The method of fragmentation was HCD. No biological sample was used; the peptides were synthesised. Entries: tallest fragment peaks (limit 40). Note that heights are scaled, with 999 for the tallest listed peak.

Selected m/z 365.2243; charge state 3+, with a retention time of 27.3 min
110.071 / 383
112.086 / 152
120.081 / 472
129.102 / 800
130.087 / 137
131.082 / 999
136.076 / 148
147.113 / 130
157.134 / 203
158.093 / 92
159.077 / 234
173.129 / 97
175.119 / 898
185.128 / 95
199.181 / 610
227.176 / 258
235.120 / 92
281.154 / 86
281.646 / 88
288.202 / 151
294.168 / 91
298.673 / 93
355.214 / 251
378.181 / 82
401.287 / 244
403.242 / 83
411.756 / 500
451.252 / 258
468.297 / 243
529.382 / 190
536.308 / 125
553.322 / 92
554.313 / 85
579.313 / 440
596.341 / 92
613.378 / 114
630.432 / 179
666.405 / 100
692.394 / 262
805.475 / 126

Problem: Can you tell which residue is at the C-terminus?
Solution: Arginine (R)

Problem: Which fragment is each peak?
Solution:
y1 +R 175.119
y4 +QHR 596.341
y4++ 298.673
y5++ +I 355.214
y6++ +L 411.756
y7++ +I 468.297
b2 +SA 159.077
y1-NH3 158.093
y3-NH3 451.252
y4-NH3 579.313
y5-NH3 692.394
y6-NH3 805.475
y6-NH3++ 403.242
a2 131.082
int(AI-CO) 157.134
int(AI) 185.128
int(IL-CO) 199.181
int(IL) 227.176
int(HR) 294.168
immonium H 110.071
immonium R-NH3 112.086

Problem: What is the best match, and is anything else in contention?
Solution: SAILIQHRR
Estimated probability: 0.99

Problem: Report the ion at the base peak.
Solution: Peak m/z 131.082 -> a2: the first 2 residues (SA), charge 1+, minus CO.

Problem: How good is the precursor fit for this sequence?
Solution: By calculation the m/z is 365.2245, which means an error of -0.5 ppm.